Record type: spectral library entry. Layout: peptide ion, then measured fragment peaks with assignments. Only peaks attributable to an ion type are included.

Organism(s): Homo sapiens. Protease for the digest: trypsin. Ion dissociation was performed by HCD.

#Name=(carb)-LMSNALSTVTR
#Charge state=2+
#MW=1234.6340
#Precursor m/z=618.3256
mz & rel_int & Annotation \\
104.053 & 568 & Imm-M \\
129.102 & 805 & a1 \\
157.097 & 999 & b1 \\
175.119 & 63 & y1 \\
202.082 & 51 & internal-SN \\
260.143 & 44 & a2 \\
273.119 & 38 & internal-SNA \\
276.166 & 130 & y2 \\
288.137 & 388 & b2 \\
357.159 & 44 & b3-H2O \\
375.235 & 35 & y3 \\
404.160 & 38 & internal-MSNA \\
471.200 & 53 & b4-H2O \\
476.282 & 145 & y4 \\
542.237 & 34 & b5-H2O \\
560.250 & 352 & b5 \\
563.315 & 796 & y5 \\
676.398 & 678 & y6 \\
747.435 & 416 & y7 \\
861.478 & 323 & y8 \\
931.484 & 183 & y9-NH3 \\
948.510 & 914 & y9 \\
1062.526 & 43 & y10-NH3 \\
1079.553 & 462 & y10 \\
How sure: almost certain